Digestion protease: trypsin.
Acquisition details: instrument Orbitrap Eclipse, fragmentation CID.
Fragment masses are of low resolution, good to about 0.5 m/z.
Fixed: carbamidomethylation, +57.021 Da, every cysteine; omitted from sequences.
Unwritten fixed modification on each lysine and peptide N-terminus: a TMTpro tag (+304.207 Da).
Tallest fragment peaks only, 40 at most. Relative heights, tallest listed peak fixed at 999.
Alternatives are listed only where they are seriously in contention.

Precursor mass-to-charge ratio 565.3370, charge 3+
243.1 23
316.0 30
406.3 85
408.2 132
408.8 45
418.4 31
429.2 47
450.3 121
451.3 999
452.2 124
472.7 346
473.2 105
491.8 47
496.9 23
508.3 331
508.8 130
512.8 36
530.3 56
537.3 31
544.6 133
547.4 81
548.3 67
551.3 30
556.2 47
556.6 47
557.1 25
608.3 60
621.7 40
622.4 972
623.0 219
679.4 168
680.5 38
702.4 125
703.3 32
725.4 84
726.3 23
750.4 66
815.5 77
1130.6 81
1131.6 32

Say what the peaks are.
y_1 451.3
y_3 679.4
y_4 750.4
y_6++ 496.9
b_1 406.3
b_4 702.4
b_5 815.5
b_5++ 408.2
b_6++ 472.7
b_7++ 508.3
b_8 1130.6
b_9++ 622.4
y_2-NH3 547.4
y_1 isotope 452.2
y_3 isotope 680.5
b_4 isotope 703.3
b_8 isotope 1131.6

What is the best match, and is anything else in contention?
1) TPAQIEADIK [0.99]